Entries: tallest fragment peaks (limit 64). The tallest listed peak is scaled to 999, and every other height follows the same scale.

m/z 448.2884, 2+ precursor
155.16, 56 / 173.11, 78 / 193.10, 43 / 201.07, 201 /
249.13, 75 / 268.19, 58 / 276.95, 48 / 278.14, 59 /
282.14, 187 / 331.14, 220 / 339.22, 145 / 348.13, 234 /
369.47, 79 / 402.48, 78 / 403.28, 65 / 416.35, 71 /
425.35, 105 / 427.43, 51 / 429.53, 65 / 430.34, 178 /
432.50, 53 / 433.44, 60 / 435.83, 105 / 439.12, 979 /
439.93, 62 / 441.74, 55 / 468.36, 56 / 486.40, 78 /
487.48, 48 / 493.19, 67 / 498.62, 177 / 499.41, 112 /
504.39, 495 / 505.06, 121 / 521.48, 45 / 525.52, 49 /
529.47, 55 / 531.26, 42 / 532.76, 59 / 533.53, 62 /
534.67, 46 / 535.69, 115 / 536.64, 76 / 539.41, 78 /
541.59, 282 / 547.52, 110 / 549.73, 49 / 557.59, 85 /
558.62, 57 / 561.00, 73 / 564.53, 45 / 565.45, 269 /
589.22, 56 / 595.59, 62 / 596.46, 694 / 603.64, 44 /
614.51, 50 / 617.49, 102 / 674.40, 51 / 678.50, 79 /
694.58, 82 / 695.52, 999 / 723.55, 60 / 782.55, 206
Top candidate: LSVGATIVK[+8.0142] [0.99]
Mods: a heavy SILAC label on K9
Error: -0.8 ppm
Backbone bonds with an ion: 7 of 8
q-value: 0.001
Ion assignments:
y1 155.16
a2 173.11
b2 201.07
b3-H2O 282.14
b4-H2O 339.22
prec-H2O^2 439.12
y4 468.36
y5-H2O 521.48
b6 529.47
y5 539.41
y6 596.46
y7-NH3 678.50
y7 695.52
b8-H2O 723.55
y8 782.55

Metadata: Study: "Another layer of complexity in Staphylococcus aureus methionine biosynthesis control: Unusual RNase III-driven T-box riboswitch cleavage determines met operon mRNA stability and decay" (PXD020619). Sample species: Staphylococcus aureus subsp. aureus str. Newman. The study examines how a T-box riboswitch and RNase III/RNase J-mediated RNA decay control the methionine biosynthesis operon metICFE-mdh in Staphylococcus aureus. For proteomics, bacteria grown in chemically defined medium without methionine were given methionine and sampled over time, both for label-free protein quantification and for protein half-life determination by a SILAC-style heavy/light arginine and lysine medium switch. Protein cleavage by trypsin. How were the ions fragmented? By CID. Fragments were measured at unit resolution, so match them within 0.5 m/z.